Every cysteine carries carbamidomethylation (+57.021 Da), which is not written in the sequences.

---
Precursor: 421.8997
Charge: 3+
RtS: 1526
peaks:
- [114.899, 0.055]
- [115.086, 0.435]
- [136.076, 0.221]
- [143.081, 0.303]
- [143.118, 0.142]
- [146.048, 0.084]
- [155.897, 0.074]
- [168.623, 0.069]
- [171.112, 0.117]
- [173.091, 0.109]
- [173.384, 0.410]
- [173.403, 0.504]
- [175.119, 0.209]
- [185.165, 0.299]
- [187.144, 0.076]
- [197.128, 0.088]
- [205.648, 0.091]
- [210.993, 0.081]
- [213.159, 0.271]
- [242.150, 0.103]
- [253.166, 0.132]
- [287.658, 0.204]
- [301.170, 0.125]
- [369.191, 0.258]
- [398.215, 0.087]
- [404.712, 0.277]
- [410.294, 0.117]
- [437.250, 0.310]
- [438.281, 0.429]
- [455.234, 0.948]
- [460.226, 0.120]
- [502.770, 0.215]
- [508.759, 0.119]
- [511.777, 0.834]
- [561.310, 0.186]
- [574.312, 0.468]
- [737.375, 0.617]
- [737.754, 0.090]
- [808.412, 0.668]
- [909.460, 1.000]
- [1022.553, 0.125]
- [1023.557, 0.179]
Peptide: AAVLTAYHYVR (confident, 99%)
Precursor mass error: +0.1 ppm; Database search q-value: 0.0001; Protein: Lipoprotein LprG (FEAC_11590, A0A0D8FUR9); Position in protein: 42-52; Stretches of unproven order: Y9-V10
Fragment matches:
909.460: y7
455.234: y7(2+)
511.777: y8(2+)
808.412: y6
737.375: y5
574.312: y4
115.086: a2
437.250: y3
143.081: b2
185.165: internal VL-28
404.712: y6(2+)
213.159: internal VL
369.191: y5(2+)
136.076: immonium Y
502.770: y8-18(2+)
175.119: y1
287.658: y4(2+)
561.310: y9(2+)
143.118: internal AV-28
1022.553: y8
171.112: internal AV
173.091: internal TA
242.150: b3

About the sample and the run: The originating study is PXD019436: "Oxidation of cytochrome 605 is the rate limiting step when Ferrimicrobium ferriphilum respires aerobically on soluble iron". The sample under study is from Ferrimicrobium acidiphilum DSM 19497. Recorded for this sample: run type: fraction series; strain: DSM 19497; material: cells; fraction: basic reverse phase fraction 11. Proteins were proteolysed with trypsin. Setup: Orbitrap Fusion, HCD.